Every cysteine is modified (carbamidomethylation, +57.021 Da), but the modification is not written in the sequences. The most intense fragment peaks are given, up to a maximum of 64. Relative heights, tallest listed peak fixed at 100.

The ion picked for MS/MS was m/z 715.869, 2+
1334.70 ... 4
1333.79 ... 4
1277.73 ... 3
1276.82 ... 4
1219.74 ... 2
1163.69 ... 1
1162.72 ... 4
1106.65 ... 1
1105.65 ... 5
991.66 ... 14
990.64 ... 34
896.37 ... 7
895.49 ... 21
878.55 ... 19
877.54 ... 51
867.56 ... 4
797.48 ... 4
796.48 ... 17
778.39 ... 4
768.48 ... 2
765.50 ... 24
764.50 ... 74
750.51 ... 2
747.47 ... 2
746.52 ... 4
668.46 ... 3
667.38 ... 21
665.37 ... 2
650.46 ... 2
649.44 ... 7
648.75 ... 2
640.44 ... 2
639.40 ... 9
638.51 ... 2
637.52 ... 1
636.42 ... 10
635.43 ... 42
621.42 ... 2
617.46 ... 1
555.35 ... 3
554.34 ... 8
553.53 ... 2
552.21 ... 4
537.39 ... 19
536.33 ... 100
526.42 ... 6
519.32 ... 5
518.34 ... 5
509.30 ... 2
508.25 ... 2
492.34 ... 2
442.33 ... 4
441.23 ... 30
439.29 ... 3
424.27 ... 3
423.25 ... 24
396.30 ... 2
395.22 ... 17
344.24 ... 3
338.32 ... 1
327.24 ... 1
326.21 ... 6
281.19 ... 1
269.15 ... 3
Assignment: PGGGGDLIEVPTYR
Chance of being right: 0.99
Modified residues: none; Elemental formula: C63H99N17O21; Theoretical neutral mass: 1429.7201 Da; Matched intensity: 89%; Bonds covered: 11 of 13; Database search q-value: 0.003; Precursor neutral mass: 1429.723 Da
Labelled peaks: 269.15 b4+, 326.21 b5+, 338.32 y2+, 423.25 b6-H2O+, 424.27 b6-H2O+ 13C, 439.29 y3+, 441.23 b6+, 442.33 b6+ 13C, 518.34 y4-H2O+, 536.33 y4+, 537.39 y4+ 13C, 554.34 b7+, 555.35 b7+ 13C, 635.43 y5+, 636.42 y5+ 13C, 649.44 b8-H2O+, 650.46 b8-H2O+ 13C, 667.38 b8+, 668.46 b8+ 13C, 746.52 y6-H2O+, 764.50 y6+, 765.50 y6+ 13C, 778.39 b9-H2O+, 796.48 b9+, 797.48 b9+ 13C, 867.56 a10+, 877.54 y7+, 878.55 y7+ 13C, 895.49 b10+, 896.37 b10+ 13C, 990.64 y8+, 991.66 y8+ 13C, 1105.65 y9+, 1106.65 y9+ 13C, 1162.72 y10+, 1163.69 y10+ 13C, 1276.82 y12+, 1277.73 y12+ 13C, 1333.79 y13+, 1334.70 y13+ 13C

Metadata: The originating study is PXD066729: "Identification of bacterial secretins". Sample conditions: organism: Microcoleus autumnalis (Phormidium autumnale); material: cell envelope. Proteins were digested with trypsin. Peptides were fragmented with CID and the spectra were recorded on LTQ Orbitrap Elite. Fragment m/z values are accurate only to about 0.5.